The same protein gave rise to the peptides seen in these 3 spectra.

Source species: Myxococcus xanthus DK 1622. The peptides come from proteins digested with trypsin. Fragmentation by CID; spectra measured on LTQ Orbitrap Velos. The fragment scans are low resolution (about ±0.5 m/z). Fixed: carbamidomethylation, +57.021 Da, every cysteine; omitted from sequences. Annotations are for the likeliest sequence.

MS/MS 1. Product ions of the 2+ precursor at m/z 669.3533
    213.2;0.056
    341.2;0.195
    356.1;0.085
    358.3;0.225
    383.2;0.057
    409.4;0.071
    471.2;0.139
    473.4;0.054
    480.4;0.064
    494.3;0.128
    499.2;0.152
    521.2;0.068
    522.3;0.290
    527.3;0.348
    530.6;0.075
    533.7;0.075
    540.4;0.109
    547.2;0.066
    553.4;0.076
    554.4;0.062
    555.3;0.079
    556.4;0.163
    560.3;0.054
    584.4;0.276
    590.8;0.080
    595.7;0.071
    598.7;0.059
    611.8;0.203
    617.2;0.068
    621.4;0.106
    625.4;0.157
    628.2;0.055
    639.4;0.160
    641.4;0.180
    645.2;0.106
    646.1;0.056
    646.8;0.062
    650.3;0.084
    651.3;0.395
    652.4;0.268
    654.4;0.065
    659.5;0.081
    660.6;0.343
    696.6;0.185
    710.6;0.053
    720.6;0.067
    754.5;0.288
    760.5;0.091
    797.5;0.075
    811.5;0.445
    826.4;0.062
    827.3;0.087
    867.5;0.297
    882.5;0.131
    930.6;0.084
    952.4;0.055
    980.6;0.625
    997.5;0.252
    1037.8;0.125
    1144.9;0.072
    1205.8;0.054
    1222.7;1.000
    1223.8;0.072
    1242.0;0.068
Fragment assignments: {"358.3": "y(4)", "471.2": "y(5) +L", "754.5": "y(7) +PW", "811.5": "y(8) +G", "997.5": "y(9) +W", "213.2": "b(2) +IV", "341.2": "b(3) +Q", "527.3": "b(4) +W", "584.4": "b(5) +G", "867.5": "b(7) +PW", "980.6": "b(8) +L", "1222.7": "b(11) +GGQ", "556.4": "a(5)", "660.6": "prec-H2O(2+)", "1223.8": "b(11) M+1"}
Candidate: IVQWGPWLGGQP
Match confidence: confident

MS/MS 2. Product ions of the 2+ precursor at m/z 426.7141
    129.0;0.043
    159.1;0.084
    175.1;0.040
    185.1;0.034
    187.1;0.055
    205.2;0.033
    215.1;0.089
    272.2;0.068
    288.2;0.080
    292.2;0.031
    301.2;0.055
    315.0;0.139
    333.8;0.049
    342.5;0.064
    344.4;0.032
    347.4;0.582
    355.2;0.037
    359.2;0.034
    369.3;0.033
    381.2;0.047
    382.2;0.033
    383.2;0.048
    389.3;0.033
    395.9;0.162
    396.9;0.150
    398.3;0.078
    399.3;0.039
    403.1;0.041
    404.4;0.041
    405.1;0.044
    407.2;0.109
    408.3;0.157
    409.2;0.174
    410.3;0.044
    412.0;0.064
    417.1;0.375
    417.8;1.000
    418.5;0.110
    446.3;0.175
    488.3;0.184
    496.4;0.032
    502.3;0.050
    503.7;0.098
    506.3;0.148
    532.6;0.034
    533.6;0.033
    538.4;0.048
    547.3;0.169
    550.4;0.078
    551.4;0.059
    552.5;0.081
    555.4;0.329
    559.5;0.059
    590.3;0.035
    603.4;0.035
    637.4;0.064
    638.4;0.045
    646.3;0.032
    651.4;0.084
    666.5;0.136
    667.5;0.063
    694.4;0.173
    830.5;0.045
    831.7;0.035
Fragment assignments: {"347.4": "y(3) +GDR", "446.3": "y(4) +V", "547.3": "y(5) +T", "694.4": "y(6) +F", "398.3": "y(7)(2+) +T", "159.1": "b(2) +GT", "407.2": "b(4) +FT", "506.3": "b(5) +V", "272.2": "y(2)-H2O", "288.2": "b(3)-H2O", "488.3": "b(5)-H2O", "417.8": "prec-H2O(2+)"}
Candidate: GTFTVGDR
Match confidence: confident

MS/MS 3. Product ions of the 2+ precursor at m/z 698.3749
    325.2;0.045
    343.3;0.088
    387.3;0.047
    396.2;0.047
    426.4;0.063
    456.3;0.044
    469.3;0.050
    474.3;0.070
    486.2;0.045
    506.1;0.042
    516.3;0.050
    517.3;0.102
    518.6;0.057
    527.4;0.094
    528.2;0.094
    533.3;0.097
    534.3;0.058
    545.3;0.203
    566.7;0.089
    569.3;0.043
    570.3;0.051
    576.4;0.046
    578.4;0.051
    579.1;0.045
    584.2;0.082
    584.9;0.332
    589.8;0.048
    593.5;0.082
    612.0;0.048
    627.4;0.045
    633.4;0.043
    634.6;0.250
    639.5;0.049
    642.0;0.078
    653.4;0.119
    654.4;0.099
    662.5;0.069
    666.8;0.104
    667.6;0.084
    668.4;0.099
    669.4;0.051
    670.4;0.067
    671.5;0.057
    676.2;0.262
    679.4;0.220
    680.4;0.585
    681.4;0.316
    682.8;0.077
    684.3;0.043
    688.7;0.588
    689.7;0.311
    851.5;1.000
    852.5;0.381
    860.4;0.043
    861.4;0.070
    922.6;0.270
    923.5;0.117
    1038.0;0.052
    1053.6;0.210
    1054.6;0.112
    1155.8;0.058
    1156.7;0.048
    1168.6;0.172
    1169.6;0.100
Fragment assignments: {"387.3": "y(3) +VLR", "516.3": "y(4) +E", "653.4": "y(5) +H", "851.5": "y(7) +PT", "426.4": "y(7)(2+)", "922.6": "y(8) +A", "1053.6": "y(9) +M", "1168.6": "y(10) +D", "584.9": "y(10)(2+)", "634.6": "y(11)(2+) +V", "343.3": "b(3) +KVD", "474.3": "b(4) +M", "545.3": "b(5) +A", "325.2": "b(3)-H2O", "456.3": "b(4)-H2O", "517.3": "a(5)", "527.4": "b(5)-H2O or y(9)(2+)", "852.5": "y(7) M+1", "923.5": "y(8) M+1", "1054.6": "y(9) M+1", "1169.6": "y(10) M+1"}
Candidate: KVDMAPTHEVLR
Match confidence: confident

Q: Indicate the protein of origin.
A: Lipoprotein (MXAN_2792, Q1D8L4).

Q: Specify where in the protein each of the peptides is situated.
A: KVDMAPTHEVLR (236-247), GTFTVGDR (308-315), IVQWGPWLGGQP (381-392).

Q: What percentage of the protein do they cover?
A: 32 of 392 residues, which is 8%.